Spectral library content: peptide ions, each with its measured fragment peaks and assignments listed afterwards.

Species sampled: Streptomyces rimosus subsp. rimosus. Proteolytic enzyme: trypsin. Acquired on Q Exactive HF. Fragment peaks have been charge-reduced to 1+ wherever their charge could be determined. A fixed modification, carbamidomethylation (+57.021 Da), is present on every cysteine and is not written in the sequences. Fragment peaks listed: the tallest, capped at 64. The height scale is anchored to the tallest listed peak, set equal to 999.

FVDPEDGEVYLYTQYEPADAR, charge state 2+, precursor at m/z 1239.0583
175.120 125 y1
199.109 41 int(PE-CO)
213.087 49 int(DP)
219.087 58
219.150 100 a2
227.103 91 int(PE)
244.167 56
246.157 579 y2
302.098 39 int(EDG)
342.130 293 int(DPE)
362.172 99 b3
399.153 46 int(PEDG)
457.158 103 int(DPED)
500.201 50
510.186 66
512.247 38 y5-NH3
528.195 249 int(PEDGE)
529.274 619 y5
564.238 59
582.255 88
599.269 49
600.263 72
609.253 42
627.265 200 int(PEDGEV)
643.220 137
658.319 186 y6
742.291 163
762.330 45
790.321 81
821.381 245 y7
889.356 149 b8
903.404 39
905.354 76
932.416 56 y8-NH3
940.473 98
949.439 186 y8
988.425 46 b9
989.441 70
1018.435 55
1050.487 596 y9
1053.560 40
1117.536 57
1151.499 60 b10
1174.615 85
1213.552 765 y10
1230.612 67
1240.667 355
1261.753 68
1264.576 51 b11
1266.599 43
1326.637 503 y11
1351.216 85
1416.734 165
1487.760 38
1489.699 999 y12
1492.696 66
1549.768 53
1588.764 427 y13
1717.787 56
1774.833 273 y15
1890.867 96
2115.953 107 y18
2701.398 427
3115.542 506
Confidence: 99%

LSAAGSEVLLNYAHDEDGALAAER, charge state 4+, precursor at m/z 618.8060
173.129 118 a2
175.119 475 y1
183.113 145 b2-H2O
185.129 80 int(AL)
185.165 93
201.124 141 b2
205.097 109
228.135 213 int(LN)
254.149 182 b3-H2O
272.158 78 b3
282.182 82
287.135 102 y2-NH3
290.148 275
341.182 95
375.199 466 y3
435.272 84
446.236 999 y4
467.186 88
485.201 154
516.242 801
527.262 171
534.342 95
559.322 478 y5
584.269 135
598.282 201 b7-H2O
603.274 773
616.297 151 b7
633.410 97
638.400 100
640.344 290
687.378 367 y7
697.353 248 b8-H2O
704.397 83
711.383 186
715.358 131 b8
716.358 617
748.437 217
751.380 89
757.416 92
802.405 109 y8
810.441 77 b9-H2O
827.396 106 b16-NH3++
828.431 101
845.404 641
855.474 173
876.496 277
894.449 176
912.457 218
919.475 471
931.447 201 y9
947.533 267
981.484 111
982.483 234
1046.477 531 y10
1140.572 141
1145.549 89
1183.534 802 y11
1199.539 80
1254.569 300 y12
1417.630 191 y13
1531.672 584 y14
1627.750 127 y15-NH3
1644.762 566 y15
1757.844 335 y16
Confidence: 99%

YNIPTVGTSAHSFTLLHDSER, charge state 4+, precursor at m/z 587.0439
169.134 108
171.114 458
173.129 193
175.120 404 y1
181.098 171
185.129 158
187.145 100
197.130 203
199.108 198
200.103 159
201.124 186
215.140 235
218.151 338
229.119 109
233.094 167
243.135 678
246.182 343
254.149 153
261.089 168 b2-NH3
272.173 111
278.115 999 b2
288.204 184
328.200 202
328.233 220
329.183 457
342.203 807
345.251 296
346.211 728
357.144 163
371.194 814
373.223 108
391.197 208 b3
441.277 174
442.231 484
457.246 128
475.253 262
488.286 138
506.225 150 y4
543.329 347
566.299 111
570.331 145
571.312 131
643.282 375 y5
648.312 127
656.416 139
679.380 117
743.445 451
747.396 286
756.367 234 y6
773.425 122
874.477 125
931.496 783
970.508 211 y8
1002.540 326
1117.586 125
1204.603 280 y10
1204.612 156
1342.671 176
1529.778 123
1639.815 118
1657.801 329 y15
1756.869 207 y16
1839.939 101 b17
1857.911 183 y17
Confidence: 99%

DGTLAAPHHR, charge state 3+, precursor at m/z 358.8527
84.045 109
84.082 829
85.040 48
86.097 999 imm(L/I)
88.040 195 a1
101.071 44
110.072 460 imm(H)
112.088 116 imm(R-NH3)
115.087 133
127.050 54
129.103 499
130.087 126
143.081 50
143.118 90
145.061 85 a2
147.113 119
157.109 44 y1-H2O
157.134 62
158.093 95 y1-NH3
166.062 81
169.134 45
173.057 73 b2
175.120 481 y1
183.149 64
185.129 118
185.165 337
187.145 179
191.092 66
197.128 55
204.136 92
210.088 61
213.160 68
215.139 62
225.123 158 y3++
226.119 47
228.100 69
235.120 70
237.136 94
244.166 55
309.166 87 y5++
312.179 168 y2
317.219 51
344.687 113 y6++
373.256 74
374.215 76
384.236 53
428.259 76
449.240 112 y3
481.289 50
488.281 243
499.264 133
503.259 516
517.276 43
521.294 65
546.291 843 y4
587.353 233
602.326 210
617.328 116 y5
618.349 125
688.362 138 y6
698.403 75
738.391 58
941.511 51 y9-H2O
1072.604 318
Confidence: 99%

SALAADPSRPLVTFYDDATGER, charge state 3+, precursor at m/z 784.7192
175.119 91 y1
183.150 29
185.129 45 int(AL)
185.166 27
186.087 29
227.140 31
258.145 32
272.161 136 b3
276.156 46
283.143 31
312.156 52
324.167 34
343.198 50 b4
349.151 59
365.220 58
375.226 65
393.214 46
474.295 60
533.269 98 y5
539.333 88
556.194 59
587.333 53
603.330 146
636.352 34
648.297 77 y6
670.372 33
687.406 115
734.363 30
735.418 152
757.404 78
763.322 63 y7
816.450 110
821.401 74
828.443 36
833.466 52
892.440 32
926.392 126 y8
929.535 37
943.468 95
986.553 67
1007.469 84
1034.531 101
1042.528 53
1043.570 91
1073.469 111
1106.537 41
1133.598 218
1140.595 27
1141.590 48
1144.593 46
1158.605 241
1174.502 55 y10
1220.552 62
1246.684 77
1291.635 49
1381.711 28
1483.709 51 y13
1567.821 110
1805.881 83 y16-H2O
1823.897 999 y16
1938.924 122 y17
2009.962 243 y18
2080.999 286 y19
2194.077 67 y20
Confidence: 99%